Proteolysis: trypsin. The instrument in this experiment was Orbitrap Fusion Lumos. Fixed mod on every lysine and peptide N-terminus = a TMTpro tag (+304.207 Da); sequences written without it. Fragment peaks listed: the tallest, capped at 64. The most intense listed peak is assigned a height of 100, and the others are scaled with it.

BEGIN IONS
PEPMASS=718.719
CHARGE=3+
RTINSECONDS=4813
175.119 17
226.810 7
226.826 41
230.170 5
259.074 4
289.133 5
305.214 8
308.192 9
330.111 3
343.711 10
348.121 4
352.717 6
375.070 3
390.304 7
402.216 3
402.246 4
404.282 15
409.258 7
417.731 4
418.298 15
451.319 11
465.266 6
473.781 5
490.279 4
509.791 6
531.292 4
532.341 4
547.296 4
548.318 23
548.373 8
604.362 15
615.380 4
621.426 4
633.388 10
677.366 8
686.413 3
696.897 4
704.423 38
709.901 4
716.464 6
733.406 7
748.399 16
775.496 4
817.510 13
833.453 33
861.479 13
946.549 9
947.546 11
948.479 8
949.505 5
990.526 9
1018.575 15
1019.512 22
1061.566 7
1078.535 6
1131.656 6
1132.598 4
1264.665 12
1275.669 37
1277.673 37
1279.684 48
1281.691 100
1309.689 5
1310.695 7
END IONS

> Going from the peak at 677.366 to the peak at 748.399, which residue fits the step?
Gap: 71.033 | Match: alanine (A) | Residue mass: 71.037

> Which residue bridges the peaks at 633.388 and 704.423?
The interval measures 71.035 and matches alanine (A), residue mass 71.037.

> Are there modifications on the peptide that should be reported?
Yes, this peptide carries oxidation on M7.

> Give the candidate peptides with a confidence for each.
VQTAIEM[+15.9949]AEIAEPYIR, probability 0.99

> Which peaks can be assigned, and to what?
175.119 → y1
305.214 → tag ion
330.111 → int. EM[+15.9949]A-H2O
348.121 → int. EM[+15.9949]A
404.282 → b1
532.341 → b2
548.318 → y4
615.380 → b3-H2O
633.388 → b3
677.366 → y5
686.413 → b4-H2O
704.423 → b4
748.399 → y6
817.510 → b5
861.479 → y7
946.549 → b6
990.526 → y8
1061.566 → y9
Probable co-eluting peptide: IADETLALMR [z=2] - y4 490.279, b3 604.362, b4 733.406, y7 833.453, y8 948.479, b7 1018.575, y9 1019.512, b8 1131.656